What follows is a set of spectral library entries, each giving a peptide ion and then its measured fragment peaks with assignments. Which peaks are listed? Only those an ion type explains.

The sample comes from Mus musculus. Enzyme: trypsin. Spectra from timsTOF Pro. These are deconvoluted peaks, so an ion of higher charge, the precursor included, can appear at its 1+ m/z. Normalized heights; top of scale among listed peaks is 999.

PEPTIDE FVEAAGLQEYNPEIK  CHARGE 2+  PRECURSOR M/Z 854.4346
260.1933  155 = y(2)
376.1834  602 = b(3)
421.1678  122 = internal QEY
447.2261  223 = b(4)
486.2866  336 = y(4)
575.2883  187 = b(6)
600.3391  302 = y(5)
763.3995  999 = y(6)
892.4243  265 = y(7)
1020.5160  262 = y(8)
1133.5789  252 = y(9)
1172.5961  101 = y(10)-H2O
1190.5981  580 = y(10)
Conf.: 99%

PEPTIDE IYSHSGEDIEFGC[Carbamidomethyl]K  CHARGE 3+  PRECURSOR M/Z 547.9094
307.1415  462 = y(2)
364.1566  406 = y(3)
501.2397  94 = b(4)
511.2254  353 = y(4)
588.2788  121 = b(5)
622.2637  230 = y(5)-H2O
640.2633  897 = y(5)
674.2955  170 = y(12)-H2O^2+
735.3372  215 = y(6)-H2O
756.3200  101 = b(7)-H2O
774.3432  96 = b(7)
871.3484  314 = b(8)-H2O
889.3604  999 = b(8)
980.4133  61 = y(8)-NH3
997.4257  141 = y(8)
1131.5061  148 = b(10)
1141.4863  261 = y(10)
Conf.: 99%